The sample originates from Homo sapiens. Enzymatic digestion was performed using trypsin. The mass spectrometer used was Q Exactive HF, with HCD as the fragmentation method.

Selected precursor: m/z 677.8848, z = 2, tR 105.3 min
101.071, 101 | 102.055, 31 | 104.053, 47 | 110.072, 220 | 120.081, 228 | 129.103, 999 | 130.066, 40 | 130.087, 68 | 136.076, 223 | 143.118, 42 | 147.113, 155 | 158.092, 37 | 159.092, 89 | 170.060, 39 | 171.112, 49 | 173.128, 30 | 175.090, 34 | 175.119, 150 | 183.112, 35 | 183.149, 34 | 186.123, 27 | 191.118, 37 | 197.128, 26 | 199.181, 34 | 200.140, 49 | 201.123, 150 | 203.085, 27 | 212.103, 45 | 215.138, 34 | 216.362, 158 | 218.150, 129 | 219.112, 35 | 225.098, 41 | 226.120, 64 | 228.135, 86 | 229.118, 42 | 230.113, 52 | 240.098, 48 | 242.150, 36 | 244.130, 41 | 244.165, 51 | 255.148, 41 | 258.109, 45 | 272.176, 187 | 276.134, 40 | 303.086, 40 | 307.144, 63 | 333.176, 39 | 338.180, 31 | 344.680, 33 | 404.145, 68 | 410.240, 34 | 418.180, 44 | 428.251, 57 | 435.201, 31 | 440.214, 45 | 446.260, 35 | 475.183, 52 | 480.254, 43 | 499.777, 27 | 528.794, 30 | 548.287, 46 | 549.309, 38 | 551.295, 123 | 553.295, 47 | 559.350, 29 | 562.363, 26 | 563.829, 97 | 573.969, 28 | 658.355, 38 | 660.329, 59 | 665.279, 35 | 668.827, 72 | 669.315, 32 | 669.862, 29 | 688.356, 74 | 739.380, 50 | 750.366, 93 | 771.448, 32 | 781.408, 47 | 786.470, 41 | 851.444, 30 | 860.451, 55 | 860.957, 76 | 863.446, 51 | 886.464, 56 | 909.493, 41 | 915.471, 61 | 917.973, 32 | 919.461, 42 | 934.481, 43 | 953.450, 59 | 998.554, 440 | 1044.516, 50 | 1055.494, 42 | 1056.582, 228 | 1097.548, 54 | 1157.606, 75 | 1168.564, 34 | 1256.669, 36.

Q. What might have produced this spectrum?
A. DIKPDNLLLDAK - near certain

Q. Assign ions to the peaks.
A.
129.103 → y1-H2O
998.554 → y9
147.113 → y1
201.123 → a2
218.150 → y2
563.829 → y10(2+)
130.087 → y1-NH3
428.251 → y4-H2O
200.140 → y2-H2O
229.118 → b2
909.493 → b8
786.470 → y7
333.176 → y3
446.260 → y4
559.350 → y5
499.777 → y9(2+)